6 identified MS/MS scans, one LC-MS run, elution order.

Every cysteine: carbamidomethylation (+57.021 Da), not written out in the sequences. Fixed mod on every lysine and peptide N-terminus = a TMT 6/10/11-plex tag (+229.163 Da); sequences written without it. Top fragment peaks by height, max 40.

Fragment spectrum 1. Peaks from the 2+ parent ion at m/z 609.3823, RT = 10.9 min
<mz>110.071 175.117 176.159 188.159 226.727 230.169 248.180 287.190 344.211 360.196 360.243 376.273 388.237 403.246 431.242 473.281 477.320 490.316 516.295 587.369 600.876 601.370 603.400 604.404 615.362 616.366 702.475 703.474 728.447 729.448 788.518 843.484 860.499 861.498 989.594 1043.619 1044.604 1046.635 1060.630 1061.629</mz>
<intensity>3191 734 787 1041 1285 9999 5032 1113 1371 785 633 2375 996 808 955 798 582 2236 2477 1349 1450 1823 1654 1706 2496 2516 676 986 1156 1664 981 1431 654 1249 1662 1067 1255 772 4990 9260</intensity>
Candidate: GTQVINK
Match probability: 99%
Monoisotopic mass: 1216.7545 Da
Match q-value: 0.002
Order not fixed by the main ion series: none
Assigned peaks:
mz,ion
230.169,whole tag
287.190,b1+
360.243,a2+
376.273,y1+
388.237,b2+
490.316,y2+
516.295,b3+
587.369,a4+
603.400,y3+
615.362,b4+
728.447,b5+

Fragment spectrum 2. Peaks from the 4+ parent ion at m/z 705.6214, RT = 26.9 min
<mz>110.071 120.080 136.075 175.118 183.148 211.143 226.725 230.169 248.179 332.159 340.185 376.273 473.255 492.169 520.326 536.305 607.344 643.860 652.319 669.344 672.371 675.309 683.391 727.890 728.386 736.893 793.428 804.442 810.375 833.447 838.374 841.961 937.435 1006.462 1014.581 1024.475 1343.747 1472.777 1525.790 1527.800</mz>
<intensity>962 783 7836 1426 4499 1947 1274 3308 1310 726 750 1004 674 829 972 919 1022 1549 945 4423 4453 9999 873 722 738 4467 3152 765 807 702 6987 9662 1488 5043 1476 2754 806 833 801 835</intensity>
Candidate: DQSDYVSIPIEGPYKPPHYR
Match probability: 99%
Monoisotopic mass: 2818.4696 Da
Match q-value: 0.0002
Order not fixed by the main ion series: D1-Q2, S3-D4, P13-K15, P16-Y19
Assigned peaks:
mz,ion
110.071,imm H
136.075,imm Y
175.118,y1+
183.148,int. IP-CO
211.143,int. IP
230.169,whole tag
340.185,int. PIE
473.255,b2+
643.860,y8++
652.319,y5-NH3+
669.344,y5+
672.371,y9++
675.309,b4+
727.890,y10-H2O++
728.386,y10-NH3++
736.893,y10++
793.428,y11++
810.375,a5+
833.447,y12-NH3++
838.374,b5+
841.961,y12++
937.435,b6+
1006.462,b7-H2O+
1024.475,b7+
1343.747,y9+
1472.777,y10+

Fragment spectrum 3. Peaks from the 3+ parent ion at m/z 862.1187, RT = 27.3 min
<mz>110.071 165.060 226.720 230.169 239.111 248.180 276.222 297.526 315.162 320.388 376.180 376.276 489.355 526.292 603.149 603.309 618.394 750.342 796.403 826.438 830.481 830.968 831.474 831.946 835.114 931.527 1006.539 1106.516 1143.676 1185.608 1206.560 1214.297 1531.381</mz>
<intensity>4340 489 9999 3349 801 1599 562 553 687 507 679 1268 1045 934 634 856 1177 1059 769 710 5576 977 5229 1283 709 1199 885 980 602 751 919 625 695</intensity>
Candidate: VCNM[+15.9949]IEGGVTPLHTPDELK
Match probability: 90%
Monoisotopic mass: 2583.3442 Da
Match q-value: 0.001
Source protein: Carboxyvinyl-carboxyphosphonate phosphorylmutase, chloroplastic (At1g77060, O49290)
Order not fixed by the main ion series: V1-N3, I5-G8, V9-H13, P15-D16
Assigned peaks:
mz,ion
110.071,imm H
230.169,whole tag
315.162,int. GGVT
376.276,y1+
489.355,y2+
526.292,y7-NH3++
603.309,b3+
618.394,y3+
750.342,b4+
830.481,y5+
831.474,y5+ M+1
931.527,y6+
1106.516,b8+

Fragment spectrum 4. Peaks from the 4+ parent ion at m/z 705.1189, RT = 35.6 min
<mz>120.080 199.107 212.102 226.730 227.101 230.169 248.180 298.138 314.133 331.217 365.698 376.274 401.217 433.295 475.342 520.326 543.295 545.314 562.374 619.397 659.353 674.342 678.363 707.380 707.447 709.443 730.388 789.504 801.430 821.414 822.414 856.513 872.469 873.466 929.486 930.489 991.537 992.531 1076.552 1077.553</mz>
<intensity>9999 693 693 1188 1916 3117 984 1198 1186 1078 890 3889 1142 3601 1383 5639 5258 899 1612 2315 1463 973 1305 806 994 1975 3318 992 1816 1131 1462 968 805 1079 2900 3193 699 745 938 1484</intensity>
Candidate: SIDGGAAAGFPESPEAAAEAGLVSGK
Match probability: 90%
Monoisotopic mass: 2816.4598 Da
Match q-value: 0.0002
Order not fixed by the main ion series: S1-D3, P11-A20, G21-L22
Assigned peaks:
mz,ion
120.080,imm F
199.107,int. PE-CO
227.101,int. PE
230.169,whole tag
298.138,int. PEA
314.133,int. PES
376.274,y1+
433.295,y2+
520.326,y3+
545.314,b3+
619.397,y4+
659.353,b5+
730.388,b6+
789.504,y6+
801.430,b7+
872.469,b8+
929.486,b9+
930.489,b9+ M+1
1076.552,b10+

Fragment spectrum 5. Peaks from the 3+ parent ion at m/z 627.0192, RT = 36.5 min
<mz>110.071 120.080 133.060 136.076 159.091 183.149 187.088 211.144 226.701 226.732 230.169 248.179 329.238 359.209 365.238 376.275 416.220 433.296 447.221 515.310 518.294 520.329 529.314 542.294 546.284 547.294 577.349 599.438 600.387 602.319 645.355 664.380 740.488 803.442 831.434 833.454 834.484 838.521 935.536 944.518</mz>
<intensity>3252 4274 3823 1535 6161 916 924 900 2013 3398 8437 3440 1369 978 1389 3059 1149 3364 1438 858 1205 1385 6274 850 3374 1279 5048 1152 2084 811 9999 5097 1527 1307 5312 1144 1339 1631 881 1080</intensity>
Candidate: GCVVWITGLSGSGK
Match probability: 99%
Monoisotopic mass: 1878.0439 Da
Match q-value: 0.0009
Order not fixed by the main ion series: G1-C2, G8-L9
Assigned peaks:
mz,ion
159.091,imm W
230.169,whole tag
376.275,y1+
433.296,y2+
447.221,b2+
518.294,a3+
520.329,y3+
546.284,b3+
547.294,b3+ M+1
577.349,y4+
645.355,b4+
664.380,y5+
803.442,a5+
831.434,b5+
834.484,y7+
935.536,y8+
944.518,b6+

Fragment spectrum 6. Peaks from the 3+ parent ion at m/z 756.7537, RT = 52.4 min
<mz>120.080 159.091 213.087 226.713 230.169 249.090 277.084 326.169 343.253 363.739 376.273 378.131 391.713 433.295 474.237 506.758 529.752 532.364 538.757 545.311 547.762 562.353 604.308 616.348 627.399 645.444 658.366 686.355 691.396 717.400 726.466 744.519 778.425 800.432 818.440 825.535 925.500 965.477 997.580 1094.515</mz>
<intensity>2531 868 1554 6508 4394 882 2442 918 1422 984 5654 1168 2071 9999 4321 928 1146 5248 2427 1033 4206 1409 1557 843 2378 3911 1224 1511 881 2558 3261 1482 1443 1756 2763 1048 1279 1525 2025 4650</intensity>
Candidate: VTDATTM[+15.9949]EIVSMVLVGK
Match probability: 99%
Monoisotopic mass: 2267.2522 Da
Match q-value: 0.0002
Order not fixed by the main ion series: V1-D3, I9-M12
Assigned peaks:
mz,ion
230.169,whole tag
249.090,int. TM[+15.9949]
277.084,int. M[+15.9949]E
376.273,y1+
378.131,int. TM[+15.9949]E
433.295,y2+
532.364,y3+
545.311,b3+
616.348,b4+
645.444,y4+
717.400,b5+
744.519,y5+
800.432,b6-H2O+
818.440,b6+
965.477,b7+
1094.515,b8+
Further peaks fit a co-eluting peptide: IVANVVGDVTM[+15.9949]FSEWK, 3+, precursor 757.08. Ions: y2+ 562.353, b4+ 627.399, y3+ 691.396, b5+ 726.466, y4+ 778.425, b6+ 825.535, y5+ 925.500, b8+ 997.580

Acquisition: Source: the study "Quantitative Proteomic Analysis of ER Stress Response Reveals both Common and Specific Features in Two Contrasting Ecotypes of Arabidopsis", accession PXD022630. The sample was prepared from Arabidopsis thaliana. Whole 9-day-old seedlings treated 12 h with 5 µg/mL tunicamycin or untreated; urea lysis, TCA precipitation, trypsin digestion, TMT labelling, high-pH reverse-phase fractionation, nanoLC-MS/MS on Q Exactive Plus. Sample conditions: material: whole seedlings. Proteins were cut into peptides with trypsin. The experiment used HCD for fragmentation.